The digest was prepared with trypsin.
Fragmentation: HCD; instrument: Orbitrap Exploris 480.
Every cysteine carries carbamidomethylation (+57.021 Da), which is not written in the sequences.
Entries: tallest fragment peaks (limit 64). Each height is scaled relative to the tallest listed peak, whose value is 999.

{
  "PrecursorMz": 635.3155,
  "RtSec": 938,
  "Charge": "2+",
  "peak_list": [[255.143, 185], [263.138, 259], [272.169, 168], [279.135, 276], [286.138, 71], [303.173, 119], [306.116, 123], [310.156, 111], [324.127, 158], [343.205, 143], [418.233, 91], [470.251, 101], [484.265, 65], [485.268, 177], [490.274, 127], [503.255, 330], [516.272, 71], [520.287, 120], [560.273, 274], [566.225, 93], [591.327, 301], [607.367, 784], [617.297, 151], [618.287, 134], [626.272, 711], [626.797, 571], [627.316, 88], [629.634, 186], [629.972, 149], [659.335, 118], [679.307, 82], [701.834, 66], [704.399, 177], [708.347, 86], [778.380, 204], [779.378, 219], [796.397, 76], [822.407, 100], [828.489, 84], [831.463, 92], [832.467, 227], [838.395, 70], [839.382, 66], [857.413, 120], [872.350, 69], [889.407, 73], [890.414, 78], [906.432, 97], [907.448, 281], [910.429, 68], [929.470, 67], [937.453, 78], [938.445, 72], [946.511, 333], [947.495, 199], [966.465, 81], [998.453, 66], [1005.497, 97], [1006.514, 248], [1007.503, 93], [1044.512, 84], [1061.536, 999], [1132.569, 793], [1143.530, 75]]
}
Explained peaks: y(2) +PR at 272.169, y(3) +A at 343.205, y(4) +F at 490.274, y(5) +T at 591.327, y(6) +L at 704.399, y(7) +Q at 832.467, y(8) +N at 946.511, y(9) +D at 1061.536, y(10) +A at 1132.569, b(3) +HAD at 324.127, b(5) +NQ at 566.225, b(6) +L at 679.307, b(9) +TFA at 998.453, y(2)-NH3 at 255.143, y(8)-NH3 at 929.470, y(9)-NH3 at 1044.512, b(3)-H2O at 306.116, parent-NH3²⁺ at 626.797
Peptide candidates:
* HADNQLTFAPR (good)
Modified residues: none
Theoretical neutral mass: 1268.6262 Da
Residues the ladder does not order: P10-R11